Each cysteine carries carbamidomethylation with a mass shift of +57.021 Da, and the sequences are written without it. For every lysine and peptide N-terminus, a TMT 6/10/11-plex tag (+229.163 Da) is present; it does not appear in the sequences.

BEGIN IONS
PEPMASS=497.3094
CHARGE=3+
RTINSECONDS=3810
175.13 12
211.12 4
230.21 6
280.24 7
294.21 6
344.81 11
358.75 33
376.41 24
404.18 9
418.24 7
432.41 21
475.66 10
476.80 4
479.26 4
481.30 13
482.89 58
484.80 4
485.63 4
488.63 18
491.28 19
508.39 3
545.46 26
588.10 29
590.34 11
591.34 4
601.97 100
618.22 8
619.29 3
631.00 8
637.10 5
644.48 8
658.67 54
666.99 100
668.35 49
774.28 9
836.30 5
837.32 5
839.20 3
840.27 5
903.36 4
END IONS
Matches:
* KEFEPLLR: 0.99
Theoretical neutral mass: 1488.9070 Da | Intensity explained: 42% | Backbone bonds with an ion: 6 of 7 | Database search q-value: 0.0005 | Observed mass: 1488.906 Da | Order not fixed by the main ion series: E4-P5
Assignments: [(601.97, "b6²⁺"), (658.67, "b7²⁺"), (358.75, "b2²⁺"), (545.46, "b5²⁺"), (432.41, "b3²⁺"), (491.28, "precursor-H2O³⁺"), (481.30, "y4-NH3"), (175.13, "y1"), (774.28, "y6"), (294.21, "b1²⁺"), (903.36, "y7")]

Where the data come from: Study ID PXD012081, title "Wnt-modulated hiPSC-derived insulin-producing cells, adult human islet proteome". The specimen is from Homo sapiens. Proteolysis was carried out with trypsin. Mass spectrometer Orbitrap Fusion, fragmentation CID. MS2 resolution: low (0.5 m/z tolerance).